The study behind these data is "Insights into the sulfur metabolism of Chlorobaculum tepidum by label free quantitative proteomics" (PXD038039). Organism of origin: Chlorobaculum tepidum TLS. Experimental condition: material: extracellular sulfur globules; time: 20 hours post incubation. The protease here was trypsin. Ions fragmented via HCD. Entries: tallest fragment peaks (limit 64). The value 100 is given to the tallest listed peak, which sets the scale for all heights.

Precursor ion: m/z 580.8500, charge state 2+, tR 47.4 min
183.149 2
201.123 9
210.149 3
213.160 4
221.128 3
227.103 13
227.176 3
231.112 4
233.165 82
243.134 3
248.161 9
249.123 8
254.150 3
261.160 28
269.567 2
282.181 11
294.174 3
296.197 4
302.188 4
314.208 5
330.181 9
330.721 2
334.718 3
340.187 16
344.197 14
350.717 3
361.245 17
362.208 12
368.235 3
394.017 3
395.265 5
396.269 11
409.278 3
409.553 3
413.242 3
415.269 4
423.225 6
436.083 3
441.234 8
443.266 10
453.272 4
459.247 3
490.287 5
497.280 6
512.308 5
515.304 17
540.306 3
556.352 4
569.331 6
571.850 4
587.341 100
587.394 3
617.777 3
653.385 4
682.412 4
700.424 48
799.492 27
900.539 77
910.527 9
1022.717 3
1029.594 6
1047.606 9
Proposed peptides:
  LFTVLPELTK, 0.99
Mods: none; Bonds covered: 8 of 9; Species: Chlorobaculum tepidum
Explained peaks: {"internal TV": 201.12, "internal VL": 213.16, "internal FT-28": 221.13, "internal PE": 227.10, "internal FT-18": 231.11, "a2": 233.17, "internal EL": 243.13, "y2": 248.16, "internal FT": 249.12, "b2": 261.16, "y5^2+": 294.17, "internal TVL-18": 296.20, "internal TVL": 314.21, "internal LPE": 340.19, "b3-18": 344.20, "y6^2+": 350.72, "y3": 361.25, "b3": 362.21, "internal PELT": 441.23, "b4-18": 443.27, "internal LPEL": 453.27, "y4": 490.29, "y9-18^2+": 515.30, "b5-18": 556.35, "y5-18": 569.33, "precursor-18^2+": 571.85, "y5": 587.34, "y6-18": 682.41, "y6": 700.42, "y7": 799.49, "y8": 900.54, "y9-18": 1029.59, "y9": 1047.61}